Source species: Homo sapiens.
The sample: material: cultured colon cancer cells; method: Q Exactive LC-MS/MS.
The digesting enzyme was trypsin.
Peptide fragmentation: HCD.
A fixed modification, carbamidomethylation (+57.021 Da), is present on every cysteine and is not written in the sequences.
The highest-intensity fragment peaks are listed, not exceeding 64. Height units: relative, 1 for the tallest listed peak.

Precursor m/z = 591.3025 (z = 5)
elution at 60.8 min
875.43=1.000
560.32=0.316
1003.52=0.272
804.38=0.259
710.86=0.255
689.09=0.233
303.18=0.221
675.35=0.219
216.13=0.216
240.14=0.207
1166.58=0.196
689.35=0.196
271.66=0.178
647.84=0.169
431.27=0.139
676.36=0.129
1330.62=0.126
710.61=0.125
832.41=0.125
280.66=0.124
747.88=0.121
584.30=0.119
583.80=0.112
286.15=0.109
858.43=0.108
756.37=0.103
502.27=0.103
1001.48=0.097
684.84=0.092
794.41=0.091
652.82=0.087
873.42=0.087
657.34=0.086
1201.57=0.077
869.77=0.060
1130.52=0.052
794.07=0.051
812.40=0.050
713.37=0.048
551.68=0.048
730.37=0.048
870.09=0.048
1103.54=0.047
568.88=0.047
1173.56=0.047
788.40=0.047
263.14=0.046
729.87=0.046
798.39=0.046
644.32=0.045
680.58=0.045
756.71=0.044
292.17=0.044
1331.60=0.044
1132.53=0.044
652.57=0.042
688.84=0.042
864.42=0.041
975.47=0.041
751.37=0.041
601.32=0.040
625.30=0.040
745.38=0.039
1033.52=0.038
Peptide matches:
1) LSKEDIERMVQEAEKYKAEDEKQR: 0.99
Mods: none
Precursor mass error: +3.5 ppm
Explained intensity: 62%
Protein's organism: Homo sapiens
Observed mass: 2951.476 Da
Stretches of unproven order: L1-E4, R8-V10, A13-E14, Q23-R24
Peak annotations:
y7	875.43
y4	560.32
y8	1003.52
y6	804.38
y2	303.18
y5	675.35
int. SK	216.13
y9	1166.58
y4-H2O++	271.66
y10++	647.84
y3	431.27
y20+++	832.41
y4++	280.66
y12++	747.88
y9++ iso1	584.30
y9++	583.80
y2-NH3	286.15
y18+++	756.37
y8++	502.27
y5-H2O	657.34
y19+++	794.07
y13++	812.40
y17+++	713.37
b12++ iso1	730.37
b12++	729.87
b20+++	798.39
int. KY	292.17
b16++	975.47
b10++	601.32